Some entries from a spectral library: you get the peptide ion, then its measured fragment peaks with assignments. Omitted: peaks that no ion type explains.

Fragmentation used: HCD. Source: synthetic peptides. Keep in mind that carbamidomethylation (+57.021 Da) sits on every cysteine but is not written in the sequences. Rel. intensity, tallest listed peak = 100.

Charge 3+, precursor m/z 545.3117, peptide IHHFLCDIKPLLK
110.071	72	imm. H
120.081	65	imm. F
129.102	100	y1-H2O
130.086	37	y1-NH3
133.043	12	imm. C(cam)
147.113	46	y1
183.149	25	int. PL-CO
211.144	41	int. PL
223.155	22	a2
242.186	11	y2-H2O
251.150	70	b2
257.139	30	int. HF-CO
260.196	32	y2
275.125	15	int. HH
276.065	13	int. CD
285.134	48	int. HF
324.227	21	int. PLL
339.241	9	int. IKP
370.198	12	b3-H2O
388.208	34	b3
389.148	21	int. LCD
398.216	10	int. HFL
422.192	7	int. HHF
452.322	19	y4-H2O
470.333	81	y4
535.277	18	b4
598.428	20	y5
648.365	9	b5
692.396	15	y11^2+
711.511	9	y6
826.541	8	y7
923.420	25	b7
986.567	12	y8
1099.653	12	y9
Confidence: high, 99%

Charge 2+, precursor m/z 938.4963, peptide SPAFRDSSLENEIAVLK
129.102	18	y1-H2O
130.086	9	y1-NH3
147.113	24	y1
213.159	5	int. VL
242.186	7	y2-H2O
244.092	7	int. EN
256.129	4	b3
260.197	47	y2
357.176	4	int. LEN
359.266	21	y3
428.214	4	int. NEIA
430.302	27	y4
543.390	12	y5
594.276	4	b11-NH3^2+
602.785	12	b11^2+
658.301	9	b12-H2O^2+
658.795	11	b12-NH3^2+
667.303	100	b12^2+
674.329	8	b6
714.842	5	b13-H2O^2+
715.336	8	b13-NH3^2+
723.847	31	b13^2+
750.359	16	b14-H2O^2+
759.365	45	b14^2+
808.897	16	b15^2+
846.451	4	y15^2+
865.428	5	b16^2+
929.482	28	precursor-H2O^2+
929.984	54	precursor-NH3^2+
961.473	6	b9
1090.514	18	b10
1202.653	5	y11
1204.552	5	b11
1305.606	4	a12
1333.601	35	b12
1418.693	4	a13
1446.699	14	b13
1489.724	7	a14
1517.731	24	b14
1588.789	7	a15
1589.792	8	a15 isotope
1616.783	28	b15
1729.879	7	b16
Confidence: high, 99%